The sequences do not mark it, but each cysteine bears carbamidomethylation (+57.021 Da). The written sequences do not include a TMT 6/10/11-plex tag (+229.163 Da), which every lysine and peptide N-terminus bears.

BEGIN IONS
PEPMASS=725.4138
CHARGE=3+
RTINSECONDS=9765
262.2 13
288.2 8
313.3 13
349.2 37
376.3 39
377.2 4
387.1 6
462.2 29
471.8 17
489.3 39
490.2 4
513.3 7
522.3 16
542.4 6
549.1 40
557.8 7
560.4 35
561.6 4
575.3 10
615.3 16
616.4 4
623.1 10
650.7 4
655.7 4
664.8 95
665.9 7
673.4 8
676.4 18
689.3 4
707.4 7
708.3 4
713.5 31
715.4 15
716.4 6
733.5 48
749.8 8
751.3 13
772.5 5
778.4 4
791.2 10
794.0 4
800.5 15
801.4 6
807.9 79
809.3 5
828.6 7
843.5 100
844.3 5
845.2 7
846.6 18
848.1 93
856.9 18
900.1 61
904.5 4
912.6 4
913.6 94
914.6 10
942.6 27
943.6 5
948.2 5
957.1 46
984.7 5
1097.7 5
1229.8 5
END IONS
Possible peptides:
* QIETAAVTADVLGTLLSSR, 0.99
Mods: only the fixed ones | Elemental formula: C91[13C]4H165N24[15N]O32 | Calculated mass: 2173.2157 Da | Matched intensity: 63% | Bond coverage: 11 of 18 | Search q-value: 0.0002 | Protein match: WD40 repeat (PAPYR_7500, A0ABQ8UCV6) | Protein positions: 601-619 | Organism: Paratrimastix pyriformis
Annotation:
- y2, 262.2
- y3, 349.2
- y4, 462.2
- y5, 575.3
- y6, 676.4
- y7, 733.5
- y8, 846.6
- b5, 772.5
- b6, 843.5
- b7, 942.6
- b7^2, 471.8
- b10, 1229.8
- b10^2, 615.3
- b11^2, 664.8
- b14^2, 800.5
- b15^2, 856.9
- b16^2, 913.6
- b17^2, 957.1
- y7-H2O, 715.4
- y8-H2O, 828.6
- b9-NH3, 1097.7
- b9-H2O^2, 549.1
- b15-H2O^2, 848.1
- b16-H2O^2, 904.5
- b17-H2O^2, 948.2
- a4, 673.4
- y7-H2O iso1, 716.4
- b6 iso1, 844.3
- b7 iso1, 943.6

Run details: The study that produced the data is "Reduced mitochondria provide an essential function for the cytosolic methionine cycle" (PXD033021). This sample is of Paratrimastix pyriformis origin. Conditions of this sample: material: cells; tmt channels: differential centrifugation subcellular fractions (LOPIT). The peptides result from digestion with trypsin. For these measurements the instrument was Orbitrap Fusion and fragmentation was done by CID. Fragment masses are of low resolution, good to about 0.5 m/z.